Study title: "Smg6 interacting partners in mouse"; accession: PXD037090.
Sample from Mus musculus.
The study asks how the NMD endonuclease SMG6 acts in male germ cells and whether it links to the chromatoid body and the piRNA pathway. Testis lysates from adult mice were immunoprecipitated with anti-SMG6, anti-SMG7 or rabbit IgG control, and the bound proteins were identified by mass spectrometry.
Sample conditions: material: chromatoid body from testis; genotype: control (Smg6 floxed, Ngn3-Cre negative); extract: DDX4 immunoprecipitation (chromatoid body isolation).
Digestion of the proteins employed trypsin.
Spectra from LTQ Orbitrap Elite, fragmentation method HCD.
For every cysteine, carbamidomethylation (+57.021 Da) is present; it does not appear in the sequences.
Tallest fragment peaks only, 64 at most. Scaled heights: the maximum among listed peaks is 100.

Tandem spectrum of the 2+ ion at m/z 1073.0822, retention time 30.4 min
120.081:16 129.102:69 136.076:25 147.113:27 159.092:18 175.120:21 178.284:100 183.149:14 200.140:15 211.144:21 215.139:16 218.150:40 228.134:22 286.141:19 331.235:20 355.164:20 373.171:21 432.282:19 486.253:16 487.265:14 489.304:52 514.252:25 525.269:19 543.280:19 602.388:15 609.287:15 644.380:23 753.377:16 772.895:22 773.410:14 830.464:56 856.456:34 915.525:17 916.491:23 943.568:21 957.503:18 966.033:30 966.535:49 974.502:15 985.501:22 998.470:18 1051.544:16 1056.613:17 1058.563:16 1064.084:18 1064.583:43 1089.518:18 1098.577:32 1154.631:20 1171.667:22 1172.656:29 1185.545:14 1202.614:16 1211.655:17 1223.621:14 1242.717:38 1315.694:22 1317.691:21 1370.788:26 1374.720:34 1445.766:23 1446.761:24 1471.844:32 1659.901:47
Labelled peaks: {"y1-18": 129.102, "y1": 147.113, "y2-18": 200.140, "TI internal": 215.139, "y2": 218.150, "IN internal": 228.134, "y3": 331.235, "b4-18": 355.164, "b4": 373.171, "y4": 432.282, "b5": 486.253, "y5": 489.304, "b6-18": 525.269, "b6": 543.280, "y6": 602.388, "y8": 830.464, "y18^2+": 915.525, "y9": 943.568, "y19-17^2+": 957.503, "y19^2+": 966.033, "y19^2+ M+1": 966.535, "b10": 974.502, "p-18^2+": 1064.084, "p-17^2+": 1064.583, "b11": 1089.518, "y11-17": 1154.631, "y11": 1171.667, "b12": 1202.614, "y12": 1242.717, "b13": 1315.694, "y13": 1370.788, "y14": 1471.844, "y16": 1659.901}
Best match: VDTGIGMTKADLINNLGTIAK (99%)
Modified residues: none
Chemical formula: C92H161N25O31S
Precursor mass error: -0.6 ppm
Matched intensity: 56%
Bond coverage: 18 of 20
Observed mass: 2144.150 Da
Specificity: one end was not made by the enzyme
Order taken from the database: V1-D2